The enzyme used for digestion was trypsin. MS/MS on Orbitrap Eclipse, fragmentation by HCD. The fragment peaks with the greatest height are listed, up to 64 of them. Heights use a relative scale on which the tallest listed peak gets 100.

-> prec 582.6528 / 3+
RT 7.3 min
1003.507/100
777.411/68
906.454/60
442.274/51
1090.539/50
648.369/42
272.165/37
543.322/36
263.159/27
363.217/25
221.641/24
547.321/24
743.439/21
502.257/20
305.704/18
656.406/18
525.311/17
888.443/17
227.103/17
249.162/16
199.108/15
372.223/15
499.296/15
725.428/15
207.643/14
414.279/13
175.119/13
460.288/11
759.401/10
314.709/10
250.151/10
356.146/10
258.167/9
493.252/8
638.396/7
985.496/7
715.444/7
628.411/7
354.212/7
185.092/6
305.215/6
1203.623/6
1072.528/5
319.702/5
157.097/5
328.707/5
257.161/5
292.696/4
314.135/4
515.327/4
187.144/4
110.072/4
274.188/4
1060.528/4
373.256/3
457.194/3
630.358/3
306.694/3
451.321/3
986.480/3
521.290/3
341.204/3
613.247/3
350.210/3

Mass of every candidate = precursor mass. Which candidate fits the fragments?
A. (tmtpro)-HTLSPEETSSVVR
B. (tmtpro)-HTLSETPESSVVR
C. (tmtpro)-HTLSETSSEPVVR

Best fit: A
Per candidate, the matched b and y ions number 20 for A, 17 for B and 15 for C.

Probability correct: 99%
Identified fragments: 175.119 -> y1 | 274.188 -> y2 | 373.256 -> y3 | 460.288 -> y4 | 547.321 -> y5 | 648.369 -> y6 | 777.411 -> y7 | 906.454 -> y8 | 1003.507 -> y9 | 502.257 -> y9++ | 1090.539 -> y10 | 1203.623 -> y11 | 442.274 -> b1 | 221.641 -> b1++ | 543.322 -> b2 | 272.165 -> b2++ | 656.406 -> b3 | 328.707 -> b3++ | 743.439 -> b4 | 372.223 -> b4++ | 257.161 -> y2-NH3 | 630.358 -> y6-H2O | 759.401 -> y7-H2O | 888.443 -> y8-H2O | 985.496 -> y9-H2O | 986.480 -> y9-NH3 | 493.252 -> y9-H2O++ | 1072.528 -> y10-H2O | 525.311 -> b2-H2O | 263.159 -> b2-H2O++ | 638.396 -> b3-H2O | 319.702 -> b3-H2O++ | 725.428 -> b4-H2O | 363.217 -> b4-H2O++ | 414.279 -> a1 | 515.327 -> a2 | 628.411 -> a3 | 715.444 -> a4 | 157.097 -> SP-CO internal | 185.092 -> SP internal | 199.108 -> PE-CO internal | 227.103 -> PE internal | 314.135 -> SPE internal | 356.146 -> PEE internal | 457.194 -> PEET internal | 110.072 -> immonium H | 305.215 -> intact tag